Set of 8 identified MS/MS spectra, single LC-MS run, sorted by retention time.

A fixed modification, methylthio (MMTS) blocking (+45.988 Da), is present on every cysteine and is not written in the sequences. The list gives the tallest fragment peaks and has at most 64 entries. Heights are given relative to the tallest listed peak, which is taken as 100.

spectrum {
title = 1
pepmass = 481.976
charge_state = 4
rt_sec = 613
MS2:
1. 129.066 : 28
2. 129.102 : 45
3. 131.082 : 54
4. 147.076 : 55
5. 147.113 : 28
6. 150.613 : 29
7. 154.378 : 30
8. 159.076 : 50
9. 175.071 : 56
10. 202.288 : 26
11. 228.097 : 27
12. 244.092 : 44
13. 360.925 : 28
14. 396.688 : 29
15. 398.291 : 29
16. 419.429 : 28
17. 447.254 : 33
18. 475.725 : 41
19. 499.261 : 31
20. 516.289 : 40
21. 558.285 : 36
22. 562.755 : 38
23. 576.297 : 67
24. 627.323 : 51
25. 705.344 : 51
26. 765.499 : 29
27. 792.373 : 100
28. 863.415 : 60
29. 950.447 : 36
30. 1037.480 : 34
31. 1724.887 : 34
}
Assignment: ASRPSQSSSSSASEEGKDK (firm, 99%)
Monoisotopic mass: 1923.8770 Da | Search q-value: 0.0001
Ions assigned:
ion	m/z
y1	147.113
y4	447.254
y5	576.297
y6	705.344
y7	792.373
y7++	396.688
y8	863.415
y9	950.447
y9++	475.725
y10	1037.480
y11++	562.755
b2	159.076
b5	499.261
b6	627.323
y1-H2O	129.102
y5-H2O	558.285
a2	131.082
int. SS-CO	147.076
int. SS	175.071

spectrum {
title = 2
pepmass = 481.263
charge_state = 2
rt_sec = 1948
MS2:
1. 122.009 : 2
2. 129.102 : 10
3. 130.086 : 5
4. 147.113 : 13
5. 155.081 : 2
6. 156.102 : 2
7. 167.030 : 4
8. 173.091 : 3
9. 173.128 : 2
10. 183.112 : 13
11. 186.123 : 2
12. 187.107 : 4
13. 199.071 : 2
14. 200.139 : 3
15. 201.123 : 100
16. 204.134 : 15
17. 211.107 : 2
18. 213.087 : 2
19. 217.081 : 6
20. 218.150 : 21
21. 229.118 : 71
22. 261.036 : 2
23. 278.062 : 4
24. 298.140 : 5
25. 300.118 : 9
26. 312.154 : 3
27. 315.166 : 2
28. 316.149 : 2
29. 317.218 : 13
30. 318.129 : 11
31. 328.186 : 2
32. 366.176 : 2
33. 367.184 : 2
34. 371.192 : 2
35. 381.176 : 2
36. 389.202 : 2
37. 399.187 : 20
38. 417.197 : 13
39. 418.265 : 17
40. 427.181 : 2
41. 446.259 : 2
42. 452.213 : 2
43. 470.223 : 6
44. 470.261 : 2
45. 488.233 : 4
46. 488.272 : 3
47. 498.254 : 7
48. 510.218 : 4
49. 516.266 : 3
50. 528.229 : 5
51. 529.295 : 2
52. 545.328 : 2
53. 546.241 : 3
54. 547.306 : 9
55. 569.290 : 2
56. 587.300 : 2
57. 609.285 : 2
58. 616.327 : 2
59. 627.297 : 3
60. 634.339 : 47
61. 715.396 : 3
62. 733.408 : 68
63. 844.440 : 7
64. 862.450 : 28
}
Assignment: VEVSETVAK (firm, 99%)
Monoisotopic mass: 960.5128 Da | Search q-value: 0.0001
Ions assigned:
ion	m/z
y1	147.113
y2	218.150
y3	317.218
y4	418.265
y5	547.306
y6	634.339
y7	733.408
y8	862.450
b2	229.118
b3	328.186
y1-H2O	129.102
y1-NH3	130.086
y2-H2O	200.139
y5-H2O	529.295
y6-H2O	616.327
y7-H2O	715.396
y8-H2O	844.440
b2-H2O	211.107
b6-H2O	627.297
a2	201.123
int. VS	187.107
int. SE-H2O	199.071
int. SE	217.081
int. EVS-H2O	298.140
int. SET-H2O	300.118
int. EVS	316.149
int. SET	318.129
int. VSET	417.197

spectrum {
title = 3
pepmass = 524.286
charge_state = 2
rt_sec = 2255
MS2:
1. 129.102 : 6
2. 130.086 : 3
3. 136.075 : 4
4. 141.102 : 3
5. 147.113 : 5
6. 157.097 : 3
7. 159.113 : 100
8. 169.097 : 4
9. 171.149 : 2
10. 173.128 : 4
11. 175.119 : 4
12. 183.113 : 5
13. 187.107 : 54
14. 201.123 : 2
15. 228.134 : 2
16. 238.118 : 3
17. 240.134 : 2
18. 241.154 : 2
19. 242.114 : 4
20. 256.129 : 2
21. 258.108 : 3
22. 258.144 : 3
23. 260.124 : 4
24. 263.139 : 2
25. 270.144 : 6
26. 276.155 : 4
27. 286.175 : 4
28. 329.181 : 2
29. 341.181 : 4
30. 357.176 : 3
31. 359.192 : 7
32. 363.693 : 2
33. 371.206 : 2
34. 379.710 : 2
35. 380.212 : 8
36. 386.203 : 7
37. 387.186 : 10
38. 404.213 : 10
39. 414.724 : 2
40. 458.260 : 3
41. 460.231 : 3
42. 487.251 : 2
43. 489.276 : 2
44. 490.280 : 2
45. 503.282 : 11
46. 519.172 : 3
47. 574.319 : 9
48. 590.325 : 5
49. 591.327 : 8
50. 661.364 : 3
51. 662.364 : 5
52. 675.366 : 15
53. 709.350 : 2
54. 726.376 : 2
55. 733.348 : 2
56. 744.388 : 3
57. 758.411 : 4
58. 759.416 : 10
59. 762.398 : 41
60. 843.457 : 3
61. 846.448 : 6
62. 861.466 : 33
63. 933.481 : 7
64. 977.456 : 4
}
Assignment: SVVSTAVQEK (firm, 99%)
Monoisotopic mass: 1046.5608 Da | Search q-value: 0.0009
Ions assigned:
ion	m/z
y1	147.113
y2	276.155
y3	404.213
y4	503.282
y5	574.319
y6	675.366
y7	762.398
y8	861.466
b2	187.107
b3	286.175
y1-H2O	129.102
y1-NH3	130.086
y2-H2O	258.144
y3-H2O	386.203
y3-NH3	387.186
y6-H2O++	329.181
y7-H2O	744.388
y8-H2O	843.457
b2-H2O	169.097
a2	159.113
int. VQ	228.134
int. STA-H2O	242.114
int. QE	258.108
int. STA	260.124
int. VQE	357.176
int. VSTA	359.192
Probable second peptide in the scan: LSSPATLNSR, 2+, precursor 523.28. Ions: y1 175.119, b2 201.123, y4 489.276, y5 590.325, y6 661.364, y7 758.411

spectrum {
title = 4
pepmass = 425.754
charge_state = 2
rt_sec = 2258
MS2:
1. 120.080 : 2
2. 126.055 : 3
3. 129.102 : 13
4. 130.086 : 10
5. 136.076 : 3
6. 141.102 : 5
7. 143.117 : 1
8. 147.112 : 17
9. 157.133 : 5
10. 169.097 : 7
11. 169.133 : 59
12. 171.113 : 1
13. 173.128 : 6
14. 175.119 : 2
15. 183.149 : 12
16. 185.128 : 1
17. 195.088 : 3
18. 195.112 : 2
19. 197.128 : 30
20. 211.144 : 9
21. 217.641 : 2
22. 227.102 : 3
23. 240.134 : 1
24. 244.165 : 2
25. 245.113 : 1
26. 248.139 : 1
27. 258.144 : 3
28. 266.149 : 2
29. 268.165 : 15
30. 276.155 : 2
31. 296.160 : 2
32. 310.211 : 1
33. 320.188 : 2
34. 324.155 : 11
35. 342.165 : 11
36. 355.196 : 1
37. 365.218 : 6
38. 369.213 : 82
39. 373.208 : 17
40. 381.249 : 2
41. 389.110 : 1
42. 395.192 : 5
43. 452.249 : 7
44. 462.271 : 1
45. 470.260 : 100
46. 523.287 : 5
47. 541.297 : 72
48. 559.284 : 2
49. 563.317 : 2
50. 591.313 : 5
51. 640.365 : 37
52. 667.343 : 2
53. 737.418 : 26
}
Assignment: IPVAPPEK (firm, 99%)
Monoisotopic mass: 849.4960 Da | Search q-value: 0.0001
Ions assigned:
ion	m/z
y1	147.112
y2	276.155
y3	373.208
y4	470.260
y5	541.297
y6	640.365
y7	737.418
y7++	369.213
b2	211.144
b3	310.211
b4	381.249
y1-H2O	129.102
y1-NH3	130.086
y2-H2O	258.144
y3-H2O	355.196
y4-H2O	452.249
y5-H2O	523.287
a2	183.149
int. AP-CO	141.102
int. VA-CO	143.117
int. AP	169.097
int. PV-CO	169.133
int. VA	171.113
int. PP	195.112
int. PV	197.128
int. PE	227.102
int. APP	266.149
int. PVA	268.165
int. PPE	324.155
int. PVAP	365.218
int. APPE	395.192
int. PVAPP	462.271
int. PVAPPE	591.313

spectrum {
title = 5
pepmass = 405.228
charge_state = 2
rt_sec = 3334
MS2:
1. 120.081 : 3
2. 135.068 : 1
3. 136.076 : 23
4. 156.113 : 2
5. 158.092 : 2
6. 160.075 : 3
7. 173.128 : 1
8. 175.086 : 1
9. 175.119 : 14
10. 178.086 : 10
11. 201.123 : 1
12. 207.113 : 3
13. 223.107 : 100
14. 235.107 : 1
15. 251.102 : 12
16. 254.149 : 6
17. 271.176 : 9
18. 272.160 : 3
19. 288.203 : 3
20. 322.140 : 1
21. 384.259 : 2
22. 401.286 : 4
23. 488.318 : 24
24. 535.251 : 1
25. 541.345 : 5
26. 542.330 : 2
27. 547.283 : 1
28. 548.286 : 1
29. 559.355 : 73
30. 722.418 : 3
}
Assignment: SYASILR (firm, 99%)
Monoisotopic mass: 808.4443 Da | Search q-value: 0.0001
Ions assigned:
ion	m/z
y1	175.119
y2	288.203
y3	401.286
y4	488.318
y5	559.355
y6	722.418
b2	251.102
b3	322.140
y1-NH3	158.092
y2-NH3	271.176
y3-NH3	384.259
y5-H2O	541.345
y5-NH3	542.330
a2	223.107
int. SI-CO	173.128
int. SI	201.123
int. YA-CO	207.113
int. YA	235.107
int. ASI-H2O	254.149
int. ASI	272.160
imm(Y)	136.076

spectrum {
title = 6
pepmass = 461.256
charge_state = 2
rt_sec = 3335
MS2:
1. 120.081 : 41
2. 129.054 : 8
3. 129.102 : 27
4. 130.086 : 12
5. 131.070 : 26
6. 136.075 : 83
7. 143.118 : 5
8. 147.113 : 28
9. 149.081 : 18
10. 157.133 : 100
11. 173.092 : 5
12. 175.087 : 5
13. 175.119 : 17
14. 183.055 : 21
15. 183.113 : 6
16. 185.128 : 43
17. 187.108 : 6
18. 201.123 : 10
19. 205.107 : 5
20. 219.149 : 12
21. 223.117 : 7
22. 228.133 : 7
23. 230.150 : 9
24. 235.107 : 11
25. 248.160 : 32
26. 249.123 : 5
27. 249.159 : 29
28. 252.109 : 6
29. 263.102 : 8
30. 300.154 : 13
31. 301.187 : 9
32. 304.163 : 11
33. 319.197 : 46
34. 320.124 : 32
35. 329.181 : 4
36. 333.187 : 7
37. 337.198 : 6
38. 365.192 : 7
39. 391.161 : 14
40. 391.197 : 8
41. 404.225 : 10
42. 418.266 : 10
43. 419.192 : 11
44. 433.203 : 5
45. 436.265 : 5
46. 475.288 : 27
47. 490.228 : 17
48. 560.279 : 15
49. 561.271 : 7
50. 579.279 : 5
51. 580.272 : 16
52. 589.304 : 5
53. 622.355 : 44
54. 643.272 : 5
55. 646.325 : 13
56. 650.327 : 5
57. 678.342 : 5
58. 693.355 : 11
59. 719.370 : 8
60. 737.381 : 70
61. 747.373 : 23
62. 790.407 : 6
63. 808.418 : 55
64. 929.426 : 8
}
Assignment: LADFGVATK (firm, 99%)
Monoisotopic mass: 920.4967 Da | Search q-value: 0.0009
Ions assigned:
ion	m/z
y1	147.113
y2	248.160
y3	319.197
y4	418.266
y5	475.288
y6	622.355
y7	737.381
y8	808.418
b2	185.128
b3	300.154
y1-H2O	129.102
y1-NH3	130.086
y2-H2O	230.150
y3-H2O	301.187
y4-NH3++	201.123
y7-H2O	719.370
y8-H2O	790.407
a2	157.133
int. AT	173.092
int. GVA	228.133
int. DF-CO	235.107
int. DF	263.102
int. FGV	304.163
int. DFG	320.124
int. GVAT	329.181
int. ADFG	391.161
int. DFGV	419.192
imm(F)	120.081

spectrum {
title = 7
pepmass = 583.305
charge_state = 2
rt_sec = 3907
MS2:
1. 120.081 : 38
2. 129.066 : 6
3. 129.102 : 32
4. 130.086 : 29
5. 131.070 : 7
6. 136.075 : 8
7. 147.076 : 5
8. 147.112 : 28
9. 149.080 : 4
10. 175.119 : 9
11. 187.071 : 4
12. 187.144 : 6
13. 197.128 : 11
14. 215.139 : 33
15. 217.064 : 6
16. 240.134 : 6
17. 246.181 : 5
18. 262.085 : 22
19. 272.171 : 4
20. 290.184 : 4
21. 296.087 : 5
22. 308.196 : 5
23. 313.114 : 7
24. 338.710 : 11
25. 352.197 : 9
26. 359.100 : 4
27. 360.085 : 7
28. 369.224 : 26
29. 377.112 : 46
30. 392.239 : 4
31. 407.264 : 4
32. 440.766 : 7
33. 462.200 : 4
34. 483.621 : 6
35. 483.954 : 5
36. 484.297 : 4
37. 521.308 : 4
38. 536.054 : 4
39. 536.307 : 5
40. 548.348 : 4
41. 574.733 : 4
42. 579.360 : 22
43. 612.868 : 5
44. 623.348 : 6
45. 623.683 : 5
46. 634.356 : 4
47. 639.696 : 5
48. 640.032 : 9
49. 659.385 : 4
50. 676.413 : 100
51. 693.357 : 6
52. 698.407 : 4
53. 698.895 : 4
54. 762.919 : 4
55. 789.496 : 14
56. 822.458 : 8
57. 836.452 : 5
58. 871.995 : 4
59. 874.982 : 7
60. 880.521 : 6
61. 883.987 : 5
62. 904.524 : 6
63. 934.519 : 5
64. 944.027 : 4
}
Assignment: M(ox)NDLPPLPPR (firm, 99%)
Monoisotopic mass: 1164.5961 Da | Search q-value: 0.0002
Ions assigned:
ion	m/z
y1	175.119
y2	272.171
y3	369.224
y5	579.360
y5++	290.184
y6	676.413
y6++	338.710
y7	789.496
y8	904.524
b2	262.085
b3	377.112
y3-NH3	352.197
y6-NH3	659.385
b3-CH4SO	313.114
b3-H2O	359.100
b3-NH3	360.085
int. LPP	308.196

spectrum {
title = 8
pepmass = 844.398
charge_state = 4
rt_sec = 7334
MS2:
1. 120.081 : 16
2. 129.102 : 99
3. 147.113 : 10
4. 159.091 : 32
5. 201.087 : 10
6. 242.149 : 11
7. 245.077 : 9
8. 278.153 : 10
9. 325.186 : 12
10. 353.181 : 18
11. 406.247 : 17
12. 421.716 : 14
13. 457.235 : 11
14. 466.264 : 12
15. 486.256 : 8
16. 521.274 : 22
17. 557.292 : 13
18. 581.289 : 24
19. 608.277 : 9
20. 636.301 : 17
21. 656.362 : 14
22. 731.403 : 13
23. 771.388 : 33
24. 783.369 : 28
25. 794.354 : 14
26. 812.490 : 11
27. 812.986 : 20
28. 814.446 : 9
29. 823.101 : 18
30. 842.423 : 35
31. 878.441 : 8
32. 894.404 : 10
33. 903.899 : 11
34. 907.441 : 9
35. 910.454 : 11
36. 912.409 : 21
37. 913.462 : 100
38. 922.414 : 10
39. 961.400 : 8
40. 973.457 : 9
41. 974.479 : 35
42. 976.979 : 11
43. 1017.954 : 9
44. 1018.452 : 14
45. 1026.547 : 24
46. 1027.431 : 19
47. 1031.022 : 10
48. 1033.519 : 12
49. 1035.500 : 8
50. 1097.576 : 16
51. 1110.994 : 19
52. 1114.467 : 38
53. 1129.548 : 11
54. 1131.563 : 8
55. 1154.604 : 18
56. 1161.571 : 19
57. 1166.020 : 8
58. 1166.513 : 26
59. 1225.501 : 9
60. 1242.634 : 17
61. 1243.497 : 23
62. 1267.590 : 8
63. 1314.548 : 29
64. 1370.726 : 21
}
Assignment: KIEDAVDAAIQWLDHNQLAESDEFDDKMK (firm, 99%)
Monoisotopic mass: 3373.5773 Da | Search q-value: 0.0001
Ions assigned:
ion	m/z
y1	147.113
y2	278.153
y3	406.247
y4	521.274
y5	636.301
y6	783.369
y7	912.409
y8	1027.431
y9	1114.467
y11	1314.548
y15++	903.899
y17++	1017.954
y18++	1110.994
b4	486.256
b5	557.292
b6	656.362
b7	771.388
b8	842.423
b8++	421.716
b9	913.462
b9++	457.235
b10	1026.547
b11	1154.604
b16++	910.454
b17++	974.479
b18++	1031.022
y1-H2O	129.102
y7-H2O	894.404
y10-H2O	1225.501
y19-H2O++	1166.020
y19-NH3++	1166.513
int. AE	201.087
int. IQ	242.149
int. ED	245.077
imm(F)	120.081
imm(W)	159.091
y17++ isotope	1018.452

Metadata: The biological material was derived from Marchantia polymorpha. Proteolysis: trypsin. Fragmentation was carried out by HCD, with Orbitrap Exploris 480 as the instrument.